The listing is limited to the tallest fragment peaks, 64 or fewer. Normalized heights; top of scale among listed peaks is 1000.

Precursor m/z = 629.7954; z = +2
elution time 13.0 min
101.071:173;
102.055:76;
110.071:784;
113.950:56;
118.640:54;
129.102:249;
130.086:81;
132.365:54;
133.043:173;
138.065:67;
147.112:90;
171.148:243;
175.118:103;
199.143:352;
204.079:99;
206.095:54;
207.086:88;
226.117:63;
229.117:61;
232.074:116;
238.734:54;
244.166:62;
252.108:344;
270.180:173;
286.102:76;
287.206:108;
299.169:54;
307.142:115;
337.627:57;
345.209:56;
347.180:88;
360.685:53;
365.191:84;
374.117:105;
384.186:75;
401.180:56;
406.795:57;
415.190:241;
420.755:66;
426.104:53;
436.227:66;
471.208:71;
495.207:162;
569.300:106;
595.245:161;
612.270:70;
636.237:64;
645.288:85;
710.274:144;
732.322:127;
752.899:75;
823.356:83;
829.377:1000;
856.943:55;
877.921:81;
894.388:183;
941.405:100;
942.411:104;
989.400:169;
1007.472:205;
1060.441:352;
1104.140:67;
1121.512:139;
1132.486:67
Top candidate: HNLALDSNSC(cam)K (prob. 99%)
Mods: carbamidomethylation on C10
Molecular formula: C50H83N17O19S
Monoisotopic mass: 1257.5772 Da
Precursor error: -0.7 ppm
Backbone bonds with an ion: 8 of 10
From protein: Uncharacterized protein LOC116301573 (LOC116301573, A0A6P8IJ49)
Measured neutral mass: 1257.576 Da
Order taken from the database: S7-S9
Interpreted peaks: 110.071 [immonium H], 129.102 [y1-H2O], 130.086 [y1-NH3], 133.043 [immonium C(cam)], 147.112 [y1], 252.108 [b2], 299.169 [int(NLA)], 307.142 [y2], 347.180 [b3-H2O], 365.191 [b3], 436.227 [b4], 595.245 [y5], 710.274 [y6], 823.356 [y7], 894.388 [y8], 1007.472 [y9], 1121.512 [y10]

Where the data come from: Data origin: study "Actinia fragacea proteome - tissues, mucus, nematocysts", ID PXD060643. Organism: Actinia fragacea. Conditions of this sample: extract: SDT buffer protein extract, trypsin digest. The sample was digested using trypsin. Data acquired on Q Exactive HF.